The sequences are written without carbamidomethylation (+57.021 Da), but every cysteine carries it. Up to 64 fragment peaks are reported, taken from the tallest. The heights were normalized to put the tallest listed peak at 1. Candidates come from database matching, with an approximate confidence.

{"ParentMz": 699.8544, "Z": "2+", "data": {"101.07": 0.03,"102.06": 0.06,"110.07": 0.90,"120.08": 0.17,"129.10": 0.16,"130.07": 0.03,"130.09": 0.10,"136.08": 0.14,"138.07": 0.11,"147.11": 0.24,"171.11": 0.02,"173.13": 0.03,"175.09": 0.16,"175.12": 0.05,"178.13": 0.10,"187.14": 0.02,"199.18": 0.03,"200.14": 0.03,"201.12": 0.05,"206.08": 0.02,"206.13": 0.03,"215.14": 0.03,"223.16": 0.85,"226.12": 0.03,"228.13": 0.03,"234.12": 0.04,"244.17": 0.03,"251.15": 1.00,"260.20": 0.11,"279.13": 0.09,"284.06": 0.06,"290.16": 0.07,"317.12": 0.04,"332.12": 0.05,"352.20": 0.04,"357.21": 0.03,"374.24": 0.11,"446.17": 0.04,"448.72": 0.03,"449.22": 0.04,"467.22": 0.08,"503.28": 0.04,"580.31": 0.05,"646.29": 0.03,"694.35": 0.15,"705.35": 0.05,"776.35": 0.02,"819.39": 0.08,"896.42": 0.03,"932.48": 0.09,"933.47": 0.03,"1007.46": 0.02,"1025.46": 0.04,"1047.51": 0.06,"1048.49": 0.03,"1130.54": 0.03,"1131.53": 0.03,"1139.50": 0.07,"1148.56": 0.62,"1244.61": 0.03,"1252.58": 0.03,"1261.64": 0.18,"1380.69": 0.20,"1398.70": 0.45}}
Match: HLTDLNW[Oxidation]ENLK [0.90]
Molecular formula: C62H95N17O20
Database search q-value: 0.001
Protein: creatine kinase (ckmb, A8E5L0)
Measured neutral mass: 1397.694 Da
Order not shown by the fragments: none
Fragment annotation: 251.15 = b2, 110.07 = Imm-H, 223.16 = a2, 1148.56 = y9, 1398.70 = precursor, 147.11 = y1, 1261.64 = y10, 129.10 = y1-H2O, 694.35 = b6, 374.24 = y3, 260.20 = y2, 130.09 = y1-NH3, 932.48 = y7, 819.39 = y6, 467.22 = b4, 1139.50 = b9, 1047.51 = y8, 102.06 = Imm-E, 580.31 = b5, 705.35 = y5, 332.12 = int W[Oxidation]E, 1025.46 = b8, 503.28 = y4, 449.22 = b4-H2O, 317.12 = int NW[Oxidation], 352.20 = b3, 228.13 = int LN, 357.21 = y3-NH3, 1252.58 = b10, 200.14 = int LN-CO, 215.14 = int LT, 896.42 = b7, 1131.53 = y9-NH3, 1244.61 = y10-NH3, 1130.54 = y9-H2O, 448.72 = b7++, 187.14 = int LT-CO, 1007.46 = b8-H2O

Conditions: The sample analysed here came from Danio rerio. Recorded for this sample: material: larval heads. Proteolytic enzyme: trypsin. Acquired on Q Exactive. The peak lists were processed by MaxQuant, which moves fragments of known charge to their 1+ m/z.